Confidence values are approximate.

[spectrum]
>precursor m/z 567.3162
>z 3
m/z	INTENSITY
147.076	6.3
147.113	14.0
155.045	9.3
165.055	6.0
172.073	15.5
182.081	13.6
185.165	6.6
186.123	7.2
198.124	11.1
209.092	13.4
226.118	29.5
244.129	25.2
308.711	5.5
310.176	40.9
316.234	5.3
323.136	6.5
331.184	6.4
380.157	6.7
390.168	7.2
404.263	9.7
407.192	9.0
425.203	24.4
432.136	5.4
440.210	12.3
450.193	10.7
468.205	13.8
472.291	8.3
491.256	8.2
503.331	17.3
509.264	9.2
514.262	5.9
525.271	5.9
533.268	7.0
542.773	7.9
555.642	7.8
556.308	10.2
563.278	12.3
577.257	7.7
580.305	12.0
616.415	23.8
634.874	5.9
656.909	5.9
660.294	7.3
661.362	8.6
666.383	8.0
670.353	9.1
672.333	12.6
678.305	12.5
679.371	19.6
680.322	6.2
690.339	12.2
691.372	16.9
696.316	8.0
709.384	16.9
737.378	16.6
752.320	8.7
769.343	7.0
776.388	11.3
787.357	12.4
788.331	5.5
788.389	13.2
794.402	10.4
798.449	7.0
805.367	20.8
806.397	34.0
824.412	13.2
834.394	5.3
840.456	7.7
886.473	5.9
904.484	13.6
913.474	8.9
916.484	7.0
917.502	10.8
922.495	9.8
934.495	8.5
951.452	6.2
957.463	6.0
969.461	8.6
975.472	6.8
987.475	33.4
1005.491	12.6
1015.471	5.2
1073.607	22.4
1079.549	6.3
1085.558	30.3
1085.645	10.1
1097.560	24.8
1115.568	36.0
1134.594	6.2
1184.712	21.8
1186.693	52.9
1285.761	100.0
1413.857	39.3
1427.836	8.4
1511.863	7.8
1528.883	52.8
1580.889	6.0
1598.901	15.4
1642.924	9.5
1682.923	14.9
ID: GNDKVIREGDIVKRT, strong
Mods: none | Chemical formula: C71H126N24O24 | Calculated monoisotopic mass: 1698.9377 Da | Mass error: -6.4 ppm | Explained intensity: 29% | Cleavages seen: 11 of 14 | Protein: ATP synthase subunit alpha, mitochondrial (atp-1, Q9XXK1) | Location: 105-119 | Neutral mass: 1698.927 Da | Termini: one end was not made by the enzyme | Order not shown by the fragments: E8-D10, K13-R14
Assigned peaks: b2-NH3 = 155.05; b2 = 172.07; y5++ = 308.71; y3 = 404.26; y4 = 503.33; b5 = 514.26; b10++ = 542.77; y5 = 616.42; y11-NH3++ = 634.87; y8 = 917.50; y9 = 1073.61; y10 = 1186.69; y11 = 1285.76; y12 = 1413.86; y13-NH3 = 1511.86; y13 = 1528.88; b14 = 1580.89; y14 = 1642.92

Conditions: Species sampled: Caenorhabditis elegans. Sample details: strain: syp-4::ha(ie29); gfp::cosa-1(meIs8); genotype: HA-tagged SYP-4, GFP-tagged COSA-1; material: meiotic nuclei from germline; time: young adult (48 hours after L1); medium: peptone-enriched nematode growth medium with E. coli OP50; treatment: bait: anti-HA antibody (SYP-4::HA); extract: anti-HA immunoprecipitation, in-gel digestion. The digest was prepared with chymotrypsin.